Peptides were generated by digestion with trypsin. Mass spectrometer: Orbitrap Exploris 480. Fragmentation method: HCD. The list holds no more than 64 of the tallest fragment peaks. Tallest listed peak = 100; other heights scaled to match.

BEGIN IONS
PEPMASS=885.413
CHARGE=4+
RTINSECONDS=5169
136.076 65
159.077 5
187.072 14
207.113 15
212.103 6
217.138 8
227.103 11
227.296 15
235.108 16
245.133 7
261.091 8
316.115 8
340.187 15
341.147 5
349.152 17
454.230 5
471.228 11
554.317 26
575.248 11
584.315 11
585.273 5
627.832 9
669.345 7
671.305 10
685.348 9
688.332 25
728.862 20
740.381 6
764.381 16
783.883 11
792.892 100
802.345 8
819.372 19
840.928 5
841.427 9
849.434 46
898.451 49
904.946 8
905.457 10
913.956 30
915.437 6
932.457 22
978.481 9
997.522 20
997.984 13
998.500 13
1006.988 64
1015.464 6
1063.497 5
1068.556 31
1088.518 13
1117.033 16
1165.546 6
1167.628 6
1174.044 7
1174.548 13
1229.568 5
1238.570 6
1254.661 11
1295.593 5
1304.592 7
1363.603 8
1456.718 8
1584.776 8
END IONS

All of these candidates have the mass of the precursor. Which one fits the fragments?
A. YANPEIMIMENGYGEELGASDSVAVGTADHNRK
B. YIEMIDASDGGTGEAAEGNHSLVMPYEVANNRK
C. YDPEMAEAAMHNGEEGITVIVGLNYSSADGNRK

YANPEIMIMENGYGEELGASDSVAVGTADHNRK, listed as A. b and y ions that find a matching peak: 33 for A, 0 for B and 0 for C.

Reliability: very high, 99%
Fragment assignments: 554.317 -> y4 | 669.345 -> y5 | 740.381 -> y6 | 841.427 -> y7 | 898.451 -> y8 | 997.522 -> y9 | 1068.556 -> y10 | 1167.628 -> y11 | 584.315 -> y11 2+ | 1254.661 -> y12 | 627.832 -> y12 2+ | 685.348 -> y13 2+ | 1456.718 -> y14 | 728.862 -> y14 2+ | 764.381 -> y15 2+ | 1584.776 -> y16 | 792.892 -> y16 2+ | 849.434 -> y17 2+ | 913.956 -> y18 2+ | 978.481 -> y19 2+ | 1006.988 -> y20 2+ | 1088.518 -> y21 2+ | 1117.033 -> y22 2+ | 1174.044 -> y23 2+ | 1238.570 -> y24 2+ | 235.108 -> b2 | 349.152 -> b3 | 575.248 -> b5 | 688.332 -> b6 | 819.372 -> b7 | 932.457 -> b8 | 1063.497 -> b9 | 1363.603 -> b12 | 783.883 -> y16-H2O 2+ | 840.928 -> y17-NH3 2+ | 904.946 -> y18-H2O 2+ | 997.984 -> y20-H2O 2+ | 1165.546 -> y23-NH3 2+ | 1229.568 -> y24-H2O 2+ | 671.305 -> b6-NH3 | 802.345 -> b7-NH3 | 915.437 -> b8-NH3 | 207.113 -> a2 | 159.077 -> AS internal | 187.072 -> GE internal | 212.103 -> NP internal | 217.138 -> IM-CO internal | 227.103 -> PE internal | 245.133 -> IM internal | 261.091 -> ME internal | 316.115 -> GEE internal | 340.187 -> PEI internal | 341.147 -> NPE internal | 454.230 -> NPEI internal | 471.228 -> PEIM internal | 136.076 -> immonium Y | 1174.548 -> y23 2+ isotope